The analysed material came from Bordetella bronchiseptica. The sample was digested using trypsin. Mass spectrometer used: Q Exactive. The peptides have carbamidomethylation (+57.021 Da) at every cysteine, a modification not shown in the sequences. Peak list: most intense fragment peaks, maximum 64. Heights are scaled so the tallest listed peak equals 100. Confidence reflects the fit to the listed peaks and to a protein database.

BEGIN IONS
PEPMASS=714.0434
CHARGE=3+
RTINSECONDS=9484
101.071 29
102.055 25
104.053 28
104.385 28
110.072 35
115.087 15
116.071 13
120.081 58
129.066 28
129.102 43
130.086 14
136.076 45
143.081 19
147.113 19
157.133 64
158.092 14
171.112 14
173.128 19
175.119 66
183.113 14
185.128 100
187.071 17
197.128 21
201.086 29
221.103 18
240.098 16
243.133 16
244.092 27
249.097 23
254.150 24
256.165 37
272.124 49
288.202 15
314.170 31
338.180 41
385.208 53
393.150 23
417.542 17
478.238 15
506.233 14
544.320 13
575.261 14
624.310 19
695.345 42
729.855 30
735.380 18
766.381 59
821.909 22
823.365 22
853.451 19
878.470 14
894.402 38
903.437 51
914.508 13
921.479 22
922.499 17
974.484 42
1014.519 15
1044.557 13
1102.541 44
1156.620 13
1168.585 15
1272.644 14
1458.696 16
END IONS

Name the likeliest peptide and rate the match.
  IAAELALGEGLQAHAASAQYR - confident, 99%

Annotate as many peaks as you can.
mz,ion
185.13,b2
175.12,y1
157.13,a2
766.38,y7
385.21,b4
903.44,y8
272.12,AAE internal
136.08,immonium Y
1102.54,y10
974.48,y9
695.35,y6
338.18,y2
256.17,b3
110.07,immonium H
314.17,AEL internal
729.86,y14(2+)
101.07,immonium Q
201.09,AE internal
244.09,GEG internal
102.06,immonium E
821.91,y16(2+)
143.08,AA internal
624.31,y5
187.07,GE internal
243.13,EL internal
1458.70,y14
115.09,AA-CO internal
171.11,LG internal
1272.64,y12
158.09,y1-NH3
878.47,y17(2+)

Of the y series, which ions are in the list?
y1, y2, y5, y6, y7, y8, y9, y10, y12, y14, y16 and y17.

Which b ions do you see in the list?
b2, b3 and b4.

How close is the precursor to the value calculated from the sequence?
Error +0.5 ppm vs. calculated m/z 714.0430.